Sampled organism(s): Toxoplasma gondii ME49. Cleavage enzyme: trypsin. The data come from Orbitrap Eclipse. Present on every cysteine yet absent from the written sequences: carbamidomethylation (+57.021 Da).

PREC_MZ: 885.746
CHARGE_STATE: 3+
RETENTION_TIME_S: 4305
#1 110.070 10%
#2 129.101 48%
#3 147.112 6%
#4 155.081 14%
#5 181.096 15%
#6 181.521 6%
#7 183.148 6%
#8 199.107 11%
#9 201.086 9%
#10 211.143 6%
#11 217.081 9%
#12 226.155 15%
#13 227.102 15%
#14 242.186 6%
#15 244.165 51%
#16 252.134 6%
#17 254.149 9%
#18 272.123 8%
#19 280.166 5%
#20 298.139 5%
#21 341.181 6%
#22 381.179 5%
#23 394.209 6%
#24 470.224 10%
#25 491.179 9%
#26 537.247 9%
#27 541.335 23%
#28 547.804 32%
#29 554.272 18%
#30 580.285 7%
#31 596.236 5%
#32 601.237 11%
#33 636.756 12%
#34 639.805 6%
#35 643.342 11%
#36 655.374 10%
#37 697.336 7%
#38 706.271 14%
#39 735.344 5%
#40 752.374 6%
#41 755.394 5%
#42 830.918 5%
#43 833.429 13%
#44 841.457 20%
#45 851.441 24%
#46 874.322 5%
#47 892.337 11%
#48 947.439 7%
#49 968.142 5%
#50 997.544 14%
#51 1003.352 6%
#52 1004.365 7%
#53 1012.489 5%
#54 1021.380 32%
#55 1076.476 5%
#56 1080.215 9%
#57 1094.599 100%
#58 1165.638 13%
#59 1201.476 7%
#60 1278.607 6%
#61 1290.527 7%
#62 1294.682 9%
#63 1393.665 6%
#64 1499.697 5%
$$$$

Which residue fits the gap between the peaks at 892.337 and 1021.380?
For a gap of 129.043, the match is glutamate (E), with residue mass 129.043.

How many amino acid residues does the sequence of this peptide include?
25 residues in total.

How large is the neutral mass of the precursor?
Computed: 2654.216 Da. Method: (m/z − 1.00728) × 3.

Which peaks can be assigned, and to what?
147.112 [y1]; 244.165 [y2]; 541.335 [y5]; 655.374 [y6]; 841.457 [y7]; 997.544 [y9]; 1094.599 [y10]; 547.804 [y10++]; 1165.638 [y11]; 1294.682 [y12]; 491.179 [b4]; 706.271 [b6]; 892.337 [b8]; 1021.380 [b9]; 1290.527 [b12]; 129.101 [y1-H2O]; 226.155 [y2-H2O]; 874.322 [b8-H2O]; 1201.476 [b11-H2O]; 155.081 [int PG]; 181.096 [int PT-H2O]; 199.107 [int PT]; 201.086 [int AE]; 227.102 [int EP]; 254.149 [int PGV]; 272.123 [int AAE]; 298.139 [int EAP]; 341.181 [int PTAA]; 470.224 [int PTAAE]; 554.272 [int PGVWN]

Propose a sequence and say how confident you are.
VDEM[Oxidation]SQGEEPTAAEAPGVWNPTVPK
Posterior probability: 99%
Not ruled out: none

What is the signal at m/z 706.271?
The annotation at m/z 706.271 is b6, which stands for the first 6 residues (VDEMSQ), charge 1+.